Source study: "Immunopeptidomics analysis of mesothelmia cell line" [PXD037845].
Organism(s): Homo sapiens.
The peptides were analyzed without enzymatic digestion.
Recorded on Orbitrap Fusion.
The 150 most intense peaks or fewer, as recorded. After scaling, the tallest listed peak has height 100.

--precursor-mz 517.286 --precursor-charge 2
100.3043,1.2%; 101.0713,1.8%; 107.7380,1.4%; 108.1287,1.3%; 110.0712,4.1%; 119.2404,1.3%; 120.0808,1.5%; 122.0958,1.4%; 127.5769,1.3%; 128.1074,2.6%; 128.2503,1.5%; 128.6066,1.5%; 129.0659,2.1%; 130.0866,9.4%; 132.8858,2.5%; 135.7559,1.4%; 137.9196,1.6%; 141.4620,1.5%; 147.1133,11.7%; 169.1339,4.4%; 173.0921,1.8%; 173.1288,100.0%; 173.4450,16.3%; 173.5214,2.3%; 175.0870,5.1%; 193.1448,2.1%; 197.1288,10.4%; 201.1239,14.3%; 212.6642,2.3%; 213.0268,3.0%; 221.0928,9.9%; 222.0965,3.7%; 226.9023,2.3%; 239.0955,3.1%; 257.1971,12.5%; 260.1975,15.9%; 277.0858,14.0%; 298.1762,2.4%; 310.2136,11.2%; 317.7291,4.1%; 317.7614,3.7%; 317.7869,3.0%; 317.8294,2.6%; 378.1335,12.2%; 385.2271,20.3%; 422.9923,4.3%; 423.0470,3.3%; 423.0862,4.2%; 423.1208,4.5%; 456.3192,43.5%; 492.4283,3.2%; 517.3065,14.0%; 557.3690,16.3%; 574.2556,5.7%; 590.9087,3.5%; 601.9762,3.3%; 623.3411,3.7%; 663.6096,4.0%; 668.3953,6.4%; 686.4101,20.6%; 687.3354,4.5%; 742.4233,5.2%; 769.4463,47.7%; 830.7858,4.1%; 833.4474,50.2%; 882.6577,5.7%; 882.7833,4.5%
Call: SIM[+15.9949]ETPVLK (very high, 99%)
Matched intensity: 66%
Backbone bonds with an ion: 6 of 8
Protein: Structure-specific endonuclease subunit SLX4 (SLX4, Q8IY92)
Protein positions: 1567-1575
Species: Homo sapiens
Neutral mass: 1032.557 Da
Fragment ions:
y1-NH3	130.0866
y1	147.1133
PV-CO internal	169.1339
a2	173.1288
PV internal	197.1288
b2	201.1239
y2	260.1975
M[+15.9949]E internal	277.0858
TPV internal	298.1762
PVL internal	310.2136
M[+15.9949]ET internal	378.1335
y4	456.3192
y5	557.3690
y6-H2O	668.3953
y6	686.4101
y7-CH4SO	769.4463
y7	833.4474